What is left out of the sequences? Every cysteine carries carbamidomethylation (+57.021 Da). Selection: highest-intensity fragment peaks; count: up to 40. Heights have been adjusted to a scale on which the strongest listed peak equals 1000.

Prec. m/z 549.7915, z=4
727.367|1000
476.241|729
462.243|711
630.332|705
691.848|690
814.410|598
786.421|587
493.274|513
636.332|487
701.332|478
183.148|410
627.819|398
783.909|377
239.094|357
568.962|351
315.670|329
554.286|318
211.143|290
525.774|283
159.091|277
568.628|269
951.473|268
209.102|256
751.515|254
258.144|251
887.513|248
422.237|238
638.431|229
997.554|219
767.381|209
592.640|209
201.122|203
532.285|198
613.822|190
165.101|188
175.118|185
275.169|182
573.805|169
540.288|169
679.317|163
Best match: FDRPGQLHVGFQAIHAFQK - 99%
Modifications: none; Explained intensity: 63%; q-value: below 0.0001; Observed mass: 2195.137 Da; Residues whose order the peaks leave open: F1-Q6, Q18-K19
Peak labels: internal HA = 209.10 | y2-NH3 = 258.14 | y2 = 275.17 | y5 2+ = 315.67 | y3 = 422.24 | b8 2+ = 476.24 | y4 = 493.27 | b9 2+ = 525.77 | b10 2+ = 554.29 | b15 3+ = 568.63 | b15 3+ 13C = 568.96 | y10 2+ = 573.81 | b11 2+ = 627.82 | y5 = 630.33 | b12 2+ = 691.85 | b6 = 701.33 | b13 2+ = 727.37 | b14 2+ = 783.91 | a7 = 786.42 | b7 = 814.41 | b8 = 951.47

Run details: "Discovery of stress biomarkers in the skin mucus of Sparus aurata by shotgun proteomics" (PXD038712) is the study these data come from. This sample is of Sparus aurata origin. Sample details: material: skin mucus; treatment: hypoxia. Protein digestion was performed with trypsin. MS instrument: Q Exactive.